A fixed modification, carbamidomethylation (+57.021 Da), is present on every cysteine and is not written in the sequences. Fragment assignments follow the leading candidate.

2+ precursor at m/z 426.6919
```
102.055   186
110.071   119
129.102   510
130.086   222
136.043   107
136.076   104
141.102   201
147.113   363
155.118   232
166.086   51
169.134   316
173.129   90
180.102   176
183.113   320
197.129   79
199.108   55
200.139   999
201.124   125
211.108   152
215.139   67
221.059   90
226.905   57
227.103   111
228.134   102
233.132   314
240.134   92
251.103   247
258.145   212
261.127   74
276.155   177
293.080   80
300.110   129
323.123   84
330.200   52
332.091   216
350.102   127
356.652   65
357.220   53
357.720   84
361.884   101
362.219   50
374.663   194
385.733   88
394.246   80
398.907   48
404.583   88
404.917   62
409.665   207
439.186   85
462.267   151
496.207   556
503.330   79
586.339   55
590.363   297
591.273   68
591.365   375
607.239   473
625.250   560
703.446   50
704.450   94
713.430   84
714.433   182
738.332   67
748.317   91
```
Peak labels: 147.113 y1 +K, 276.155 y2 +E, 439.186 y3 +M(diox), 496.207 y4 +G, 625.250 y5 +E, 738.332 y6 +L, 228.134 b2 +NL, 129.102 y1-H2O, 130.086 y1-NH3, 258.145 y2-H2O, 607.239 y5-H2O, 211.108 b2-NH3, 200.139 a2, 332.091 int(EGM(diox)-H2O), 350.102 int(EGM(diox)), 102.055 immonium E
Assignment: NLEGM(diox)EK
Match confidence: strong, 90%
Modified residues: dioxidation on M5
Formula: C33H57N9O15S
Calculated mass: 851.3695 Da
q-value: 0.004
Protein match: Synaptosomal-associated protein (Q8T3S4)
Residues: 80-86
Order taken from the database: none

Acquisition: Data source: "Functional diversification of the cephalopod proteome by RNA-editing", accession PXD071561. Sample organism: Doryteuthis pealeii. Cleavage enzyme: trypsin. Which instrument and fragmentation? Orbitrap Exploris 480 and HCD.